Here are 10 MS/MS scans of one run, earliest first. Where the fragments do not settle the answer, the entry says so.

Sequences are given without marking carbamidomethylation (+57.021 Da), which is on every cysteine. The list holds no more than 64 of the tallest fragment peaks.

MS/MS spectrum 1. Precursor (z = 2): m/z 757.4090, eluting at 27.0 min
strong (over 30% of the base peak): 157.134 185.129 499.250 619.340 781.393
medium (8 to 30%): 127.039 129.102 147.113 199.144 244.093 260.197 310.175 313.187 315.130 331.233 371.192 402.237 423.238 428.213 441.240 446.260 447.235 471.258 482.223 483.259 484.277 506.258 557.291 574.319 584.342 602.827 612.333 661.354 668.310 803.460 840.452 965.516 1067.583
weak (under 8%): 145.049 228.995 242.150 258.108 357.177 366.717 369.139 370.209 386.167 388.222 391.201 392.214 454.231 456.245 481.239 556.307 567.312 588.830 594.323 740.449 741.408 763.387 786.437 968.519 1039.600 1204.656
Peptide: LRDQLVDQVHYK (prob. 90%)
Fragment ions: 1067.583 is b9; 310.175 is y2; 129.102 is y1-H2O; 602.827 is b10²⁺; 840.452 is b7; 147.113 is y1; 447.235 is y3; 968.519 is b8; 1204.656 is b10; 556.307 is y9-H2O²⁺

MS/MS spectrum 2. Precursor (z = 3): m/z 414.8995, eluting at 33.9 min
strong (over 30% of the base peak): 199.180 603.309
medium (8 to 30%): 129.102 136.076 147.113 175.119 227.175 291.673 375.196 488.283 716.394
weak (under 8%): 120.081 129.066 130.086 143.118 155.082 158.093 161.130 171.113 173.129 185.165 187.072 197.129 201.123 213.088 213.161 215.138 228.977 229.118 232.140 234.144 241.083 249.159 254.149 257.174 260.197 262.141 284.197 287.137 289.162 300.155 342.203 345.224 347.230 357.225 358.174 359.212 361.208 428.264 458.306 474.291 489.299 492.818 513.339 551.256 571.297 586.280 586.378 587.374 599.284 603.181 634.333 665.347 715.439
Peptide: RLSYGGYVLSK (prob. 90%)
Fragment ions: 136.076 is Imm-Y; 129.102 is y1-H2O; 147.113 is y1; 289.162 is b5²⁺; 215.138 is y4-NH3²⁺; 130.086 is y1-NH3; 234.144 is y2; 347.230 is y3; 634.333 is b6; 357.225 is b3

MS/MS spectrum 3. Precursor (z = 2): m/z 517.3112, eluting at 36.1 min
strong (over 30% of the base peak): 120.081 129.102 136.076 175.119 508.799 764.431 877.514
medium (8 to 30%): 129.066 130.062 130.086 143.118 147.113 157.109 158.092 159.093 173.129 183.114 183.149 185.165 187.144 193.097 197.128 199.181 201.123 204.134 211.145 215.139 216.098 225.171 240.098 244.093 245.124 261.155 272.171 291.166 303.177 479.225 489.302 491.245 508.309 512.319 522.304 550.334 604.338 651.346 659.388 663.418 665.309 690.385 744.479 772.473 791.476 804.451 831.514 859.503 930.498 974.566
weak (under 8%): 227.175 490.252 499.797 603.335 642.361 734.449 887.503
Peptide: RIIEFLSR (prob. 99%)
Fragment ions: 508.799 is parent-NH3²⁺; 175.119 is y1; 120.081 is Imm-F; 877.514 is y7; 764.431 is y6; 659.388 is b5; 201.123 is int. LS; 512.319 is b4; 158.092 is y1-NH3; 508.309 is parent-H2O²⁺; 772.473 is b6; 245.124 is y2-NH3; 157.109 is y1-H2O; 522.304 is y4; 859.503 is b7; 744.479 is a6; 183.114 is int. LS-H2O; 651.346 is y5; 173.129 is int. LS-CO; 199.181 is int. II-CO; 831.514 is a7; 642.361 is b5-NH3; 227.175 is int. II

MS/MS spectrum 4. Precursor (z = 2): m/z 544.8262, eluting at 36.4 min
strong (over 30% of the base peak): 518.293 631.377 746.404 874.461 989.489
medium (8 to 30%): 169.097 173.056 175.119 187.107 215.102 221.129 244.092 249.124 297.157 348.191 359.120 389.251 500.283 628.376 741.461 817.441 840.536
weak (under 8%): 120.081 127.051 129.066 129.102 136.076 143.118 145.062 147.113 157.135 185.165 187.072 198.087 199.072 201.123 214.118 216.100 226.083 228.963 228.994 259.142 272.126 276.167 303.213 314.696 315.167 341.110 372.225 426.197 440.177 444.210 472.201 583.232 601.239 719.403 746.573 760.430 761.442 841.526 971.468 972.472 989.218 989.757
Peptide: TFVIPIDRK (prob. 95%)
Fragment ions: 628.376 is y5; 249.124 is b2; 221.129 is a2; 741.461 is y6; 840.536 is y7; 348.191 is b3; 129.102 is y1-H2O; 120.081 is Imm-F; 314.696 is y5²⁺; 303.213 is y2; 147.113 is y1

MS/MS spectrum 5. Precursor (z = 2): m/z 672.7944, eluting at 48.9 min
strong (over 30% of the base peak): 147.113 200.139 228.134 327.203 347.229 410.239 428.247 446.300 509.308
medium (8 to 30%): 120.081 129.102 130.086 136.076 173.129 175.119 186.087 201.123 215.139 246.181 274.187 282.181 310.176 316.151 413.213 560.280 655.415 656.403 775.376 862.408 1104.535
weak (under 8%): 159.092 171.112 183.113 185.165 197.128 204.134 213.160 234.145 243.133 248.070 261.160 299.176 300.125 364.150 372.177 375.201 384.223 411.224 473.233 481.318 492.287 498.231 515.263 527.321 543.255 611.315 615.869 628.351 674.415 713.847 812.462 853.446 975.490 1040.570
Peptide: SCDEFMVEISK (prob. 90%)
Fragment ions: 347.229 is y3; 147.113 is y1; 129.102 is y1-H2O; 120.081 is Imm-F; 130.086 is y1-NH3; 234.145 is y2; 853.446 is y7; 248.070 is b2

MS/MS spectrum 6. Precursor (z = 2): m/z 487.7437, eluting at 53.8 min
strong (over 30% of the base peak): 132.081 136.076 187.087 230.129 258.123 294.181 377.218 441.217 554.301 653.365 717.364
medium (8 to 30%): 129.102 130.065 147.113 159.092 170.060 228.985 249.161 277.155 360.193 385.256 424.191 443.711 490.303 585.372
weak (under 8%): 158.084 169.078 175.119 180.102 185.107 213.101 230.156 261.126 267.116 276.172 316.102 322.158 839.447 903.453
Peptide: AWYLM[Oxidation]FK (prob. 99%)
Fragment ions: 230.129 is a2; 653.365 is y5-CH4SO; 717.364 is y5; 258.123 is b2; 136.076 is Imm-Y; 377.218 is y3-CH4SO; 554.301 is y4; 441.217 is y3; 294.181 is y2; 159.092 is Imm-W; 424.191 is y3-NH3; 490.303 is y4-CH4SO; 147.113 is y1; 443.711 is y6-NH3²⁺; 277.155 is y2-NH3; 129.102 is y1-H2O; 839.447 is y6-CH4SO; 261.126 is int. LM[Oxidation]; 276.172 is y2-H2O

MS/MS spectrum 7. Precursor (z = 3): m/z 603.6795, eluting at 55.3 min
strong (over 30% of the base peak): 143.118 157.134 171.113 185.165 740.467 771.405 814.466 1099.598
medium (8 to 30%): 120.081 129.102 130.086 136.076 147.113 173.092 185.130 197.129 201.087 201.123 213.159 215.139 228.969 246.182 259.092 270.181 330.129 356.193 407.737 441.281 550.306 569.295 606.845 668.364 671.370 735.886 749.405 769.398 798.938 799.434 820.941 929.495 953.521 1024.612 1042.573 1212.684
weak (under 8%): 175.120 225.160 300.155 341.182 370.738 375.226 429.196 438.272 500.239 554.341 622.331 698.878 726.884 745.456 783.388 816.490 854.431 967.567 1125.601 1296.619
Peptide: IVVTGTLGDHAIAVLSSR (prob. 90%)
Fragment ions: 185.165 is a2; 213.159 is b2; 749.405 is y15²⁺; 799.434 is y16²⁺+i; 798.938 is y16²⁺; 698.878 is y14²⁺; 816.490 is y8; 1125.601 is y11; 175.120 is y1; 745.456 is y7

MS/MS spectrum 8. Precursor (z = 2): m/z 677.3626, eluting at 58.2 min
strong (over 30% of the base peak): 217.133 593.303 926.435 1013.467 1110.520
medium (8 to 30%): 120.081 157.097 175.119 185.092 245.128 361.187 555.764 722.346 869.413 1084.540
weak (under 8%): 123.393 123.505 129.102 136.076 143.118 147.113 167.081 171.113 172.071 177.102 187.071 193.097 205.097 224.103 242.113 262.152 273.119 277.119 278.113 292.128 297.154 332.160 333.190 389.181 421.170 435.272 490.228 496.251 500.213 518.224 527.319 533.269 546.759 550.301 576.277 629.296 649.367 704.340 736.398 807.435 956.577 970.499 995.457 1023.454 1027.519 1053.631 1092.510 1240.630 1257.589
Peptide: IGVGGYASVDFIR (prob. 90%)
Fragment ions: 120.081 is Imm-F; 1084.540 is y10; 175.119 is y1; 807.435 is y7; 136.076 is Imm-Y; 736.398 is y6; 171.113 is b2; 1240.630 is y12; 1027.519 is y9; 435.272 is y3; 970.499 is y8; 533.269 is y4-NH3; 550.301 is y4; 143.118 is a2; 649.367 is y5

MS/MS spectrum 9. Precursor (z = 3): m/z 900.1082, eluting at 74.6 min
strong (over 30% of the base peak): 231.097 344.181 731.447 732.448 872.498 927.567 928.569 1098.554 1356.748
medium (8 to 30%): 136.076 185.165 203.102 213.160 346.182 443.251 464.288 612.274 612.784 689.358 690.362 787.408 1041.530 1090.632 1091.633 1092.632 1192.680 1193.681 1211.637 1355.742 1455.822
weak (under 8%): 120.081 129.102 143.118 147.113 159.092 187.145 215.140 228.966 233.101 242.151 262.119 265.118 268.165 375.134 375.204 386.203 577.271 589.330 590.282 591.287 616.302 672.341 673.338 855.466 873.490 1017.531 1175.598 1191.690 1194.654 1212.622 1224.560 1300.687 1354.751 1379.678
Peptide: MENVGIVGIGWYGFSTNVHDLSFR (prob. 60%)
Fragment ions: 136.076 is Imm-Y; 1379.678 is y12; 375.134 is b3; 1175.598 is y10; 159.092 is Imm-W; 120.081 is Imm-F

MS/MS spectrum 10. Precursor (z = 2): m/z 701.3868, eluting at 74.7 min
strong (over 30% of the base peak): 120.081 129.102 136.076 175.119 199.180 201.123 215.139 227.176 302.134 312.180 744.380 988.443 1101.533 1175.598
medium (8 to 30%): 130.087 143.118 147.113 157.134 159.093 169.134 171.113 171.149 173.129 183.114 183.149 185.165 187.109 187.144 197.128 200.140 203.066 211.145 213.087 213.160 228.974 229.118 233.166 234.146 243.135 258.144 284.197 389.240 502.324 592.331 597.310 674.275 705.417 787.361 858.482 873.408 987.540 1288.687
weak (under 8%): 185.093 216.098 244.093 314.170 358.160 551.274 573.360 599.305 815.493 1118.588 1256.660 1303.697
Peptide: ILGMGDLEAIIEK (prob. 99%)
Fragment ions: 199.180 is a2; 129.102 is y1-H2O; 1175.598 is y11; 227.176 is b2; 987.540 is y9; 147.113 is y1; 284.197 is b3; 130.087 is y1-NH3; 389.240 is y3; 1288.687 is y12; 502.324 is y4; 258.144 is y2-H2O; 358.160 is int. DLE; 815.493 is y7; 314.170 is int. LEA; 573.360 is y5; 551.274 is y10-NH3²⁺

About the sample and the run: Recorded for this sample: organism: Metallosphaera javensis and Candidatus Micrarchaeota ARM-1; material: whole cells; treatment: co-culture with symbiont ARM-1. Cleavage enzyme: trypsin. Fragment spectra were generated by HCD and measured on Orbitrap Exploris 480.